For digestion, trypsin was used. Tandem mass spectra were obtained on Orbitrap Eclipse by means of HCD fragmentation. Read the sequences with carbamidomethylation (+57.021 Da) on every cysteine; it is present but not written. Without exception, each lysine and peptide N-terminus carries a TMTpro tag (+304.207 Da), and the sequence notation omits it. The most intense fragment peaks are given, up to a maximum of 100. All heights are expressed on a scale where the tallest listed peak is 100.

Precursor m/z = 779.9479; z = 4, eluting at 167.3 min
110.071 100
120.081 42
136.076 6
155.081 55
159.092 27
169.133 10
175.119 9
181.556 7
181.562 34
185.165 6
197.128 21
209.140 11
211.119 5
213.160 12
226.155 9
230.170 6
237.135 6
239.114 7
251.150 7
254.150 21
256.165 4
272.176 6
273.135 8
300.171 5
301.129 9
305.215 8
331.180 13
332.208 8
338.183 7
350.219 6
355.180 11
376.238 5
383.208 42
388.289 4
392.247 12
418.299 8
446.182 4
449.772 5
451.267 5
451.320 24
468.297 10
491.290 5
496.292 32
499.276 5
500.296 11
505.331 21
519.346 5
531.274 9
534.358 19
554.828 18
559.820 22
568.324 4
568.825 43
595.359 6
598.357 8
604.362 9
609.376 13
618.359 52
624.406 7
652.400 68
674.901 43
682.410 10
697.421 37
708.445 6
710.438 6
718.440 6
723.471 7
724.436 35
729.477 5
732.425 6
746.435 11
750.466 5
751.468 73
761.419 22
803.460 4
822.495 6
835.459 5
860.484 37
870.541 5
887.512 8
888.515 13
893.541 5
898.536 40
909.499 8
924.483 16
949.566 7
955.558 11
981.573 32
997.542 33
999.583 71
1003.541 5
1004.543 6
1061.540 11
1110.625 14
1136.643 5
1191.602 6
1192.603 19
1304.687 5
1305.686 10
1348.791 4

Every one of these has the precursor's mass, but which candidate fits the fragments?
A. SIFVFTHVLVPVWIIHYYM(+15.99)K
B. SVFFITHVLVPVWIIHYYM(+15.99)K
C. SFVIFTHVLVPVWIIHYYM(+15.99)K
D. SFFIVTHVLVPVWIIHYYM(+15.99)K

Candidate A, SIFVFTHVLVPVWIIHYYM(+15.99)K. Number of matched b and y ions: 20 for A, 17 for B, 18 for C and 17 for D.

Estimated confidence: 0.99
Fragment assignments:
110.071	H immonium
120.081	F immonium
136.076	Y immonium
159.092	W immonium
169.133	int VP-CO
185.165	int VL-CO
197.128	int VP
209.140	int HV-CO
211.119	int TH-CO
213.160	int VL
237.135	int HV
239.114	int TH
251.150	int IH
272.176	int WI-CO
273.135	int HY-CO
300.171	int WI
301.129	int HY
305.215	whole tag
338.183	int THV
350.219	int HVL
383.208	int PVW
392.247	b1
451.267	int THVL
451.320	y1
496.292	int PVWI
499.276	y5-CH4SO²⁺
505.331	b2
531.274	y5²⁺
534.358	y2-CH4SO
559.820	b7-H2O²⁺
568.825	b7²⁺
598.357	y2
609.376	int PVWII
618.359	b8²⁺
624.406	a3
652.400	b3
674.901	b9²⁺
697.421	y3-CH4SO
723.471	a4
724.436	b10²⁺
746.435	int PVWIIH
751.468	b4
761.419	y3
803.460	y10-CH4SO²⁺
822.495	b12²⁺
835.459	y10²⁺
860.484	y4-CH4SO
870.541	a5
898.536	b5
924.483	y4
981.573	b6-H2O
997.542	y5-CH4SO
999.583	b6
1061.540	y5
1110.625	y6-CH4SO
1136.643	b7
1348.791	b9